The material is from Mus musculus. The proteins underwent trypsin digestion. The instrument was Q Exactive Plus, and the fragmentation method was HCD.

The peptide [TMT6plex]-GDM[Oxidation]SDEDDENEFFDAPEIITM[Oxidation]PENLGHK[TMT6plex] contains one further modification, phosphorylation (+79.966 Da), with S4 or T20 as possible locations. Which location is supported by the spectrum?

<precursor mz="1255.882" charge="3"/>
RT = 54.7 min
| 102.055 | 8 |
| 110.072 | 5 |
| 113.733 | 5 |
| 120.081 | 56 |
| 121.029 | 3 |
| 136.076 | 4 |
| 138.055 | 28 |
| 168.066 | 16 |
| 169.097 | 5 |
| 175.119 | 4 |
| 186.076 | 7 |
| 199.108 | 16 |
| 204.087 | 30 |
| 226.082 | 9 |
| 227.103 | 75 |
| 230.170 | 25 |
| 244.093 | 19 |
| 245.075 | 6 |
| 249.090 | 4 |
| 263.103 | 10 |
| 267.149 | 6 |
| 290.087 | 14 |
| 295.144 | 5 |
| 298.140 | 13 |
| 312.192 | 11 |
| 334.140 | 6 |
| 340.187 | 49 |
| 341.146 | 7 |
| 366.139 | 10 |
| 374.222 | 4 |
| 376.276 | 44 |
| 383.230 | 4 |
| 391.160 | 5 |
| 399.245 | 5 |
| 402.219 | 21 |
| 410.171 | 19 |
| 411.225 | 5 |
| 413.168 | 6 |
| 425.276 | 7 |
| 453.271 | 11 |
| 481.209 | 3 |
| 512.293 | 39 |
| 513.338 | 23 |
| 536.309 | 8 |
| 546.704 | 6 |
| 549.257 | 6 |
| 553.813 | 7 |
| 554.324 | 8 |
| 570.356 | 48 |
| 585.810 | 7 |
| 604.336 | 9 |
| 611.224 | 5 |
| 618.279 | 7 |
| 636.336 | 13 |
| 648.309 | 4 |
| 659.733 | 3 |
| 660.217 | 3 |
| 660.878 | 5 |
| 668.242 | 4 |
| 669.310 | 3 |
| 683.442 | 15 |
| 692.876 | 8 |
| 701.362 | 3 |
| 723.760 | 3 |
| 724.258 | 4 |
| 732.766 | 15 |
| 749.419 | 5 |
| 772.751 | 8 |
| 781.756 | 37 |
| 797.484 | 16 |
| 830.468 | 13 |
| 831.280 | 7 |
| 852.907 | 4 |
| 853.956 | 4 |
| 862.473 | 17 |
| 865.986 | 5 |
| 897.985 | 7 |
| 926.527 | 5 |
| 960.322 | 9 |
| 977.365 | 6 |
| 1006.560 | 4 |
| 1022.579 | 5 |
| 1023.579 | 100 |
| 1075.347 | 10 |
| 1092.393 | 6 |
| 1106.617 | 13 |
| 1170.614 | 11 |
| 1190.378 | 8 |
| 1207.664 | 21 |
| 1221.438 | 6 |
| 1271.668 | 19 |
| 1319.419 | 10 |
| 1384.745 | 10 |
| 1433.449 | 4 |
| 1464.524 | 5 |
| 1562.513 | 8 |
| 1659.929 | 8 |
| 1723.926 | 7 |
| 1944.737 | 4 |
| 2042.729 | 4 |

The location is S4: [TMT6plex]-GDM[Oxidation]S[Phospho]DEDDENEFFDAPEIITM[Oxidation]PENLGHK[TMT6plex]. On the basis of y9++ at 636.336, y13++ at 862.473 and y9+ at 1271.668, the site that fits is S4, not T20.

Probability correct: 99%
Peak identities: {"376.276": "y1+", "513.338": "y2+", "570.356": "y3+", "683.442": "y4+", "797.484": "y5+", "399.245": "y5++", "926.527": "y6+", "1023.579": "y7+", "512.293": "y7++", "1170.614": "y8+", "585.810": "y8++", "1271.668": "y9+", "636.336": "y9++", "1384.745": "y10+", "692.876": "y10++", "749.419": "y11++", "1723.926": "y13+", "862.473": "y13++", "897.985": "y14++", "402.219": "b2+", "549.257": "b3+", "831.280": "b5+", "960.322": "b6+", "1075.347": "b7+", "1190.378": "b8+", "1319.419": "b9+", "1562.513": "b11+", "1006.560": "y7-NH3+", "1106.617": "y8-CH4SO+", "553.813": "y8-CH4SO++", "1207.664": "y9-CH4SO+", "604.336": "y9-CH4SO++", "660.878": "y10-CH4SO++", "1659.929": "y13-CH4SO+", "830.468": "y13-CH4SO++", "853.956": "y13-NH3++", "865.986": "y14-CH4SO++", "618.279": "b4-H3PO4+", "977.365": "b7-H3PO4+", "1092.393": "b8-H3PO4+", "1221.438": "b9-H3PO4+", "1464.524": "b11-H3PO4+", "1944.737": "b15-H3PO4+", "374.222": "a2+", "169.097": "int. AP", "199.108": "int. PE-CO", "226.082": "int. EN-H2O", "227.103": "int. PE", "244.093": "int. EN", "245.075": "int. DE", "249.090": "int. TM[Oxidation]", "263.103": "int. FD", "267.149": "int. FF-CO", "295.144": "int. FF", "298.140": "int. APE", "334.140": "int. FDA", "340.187": "int. PEI", "341.146": "int. PEN", "391.160": "int. NEF", "410.171": "int. FFD", "411.225": "int. APEI", "413.168": "int. DAPE", "453.271": "int. PEII", "481.209": "int. FFDA", "648.309": "int. PENLGH", "102.055": "imm. E", "110.072": "imm. H", "120.081": "imm. F", "230.170": "intact tag"}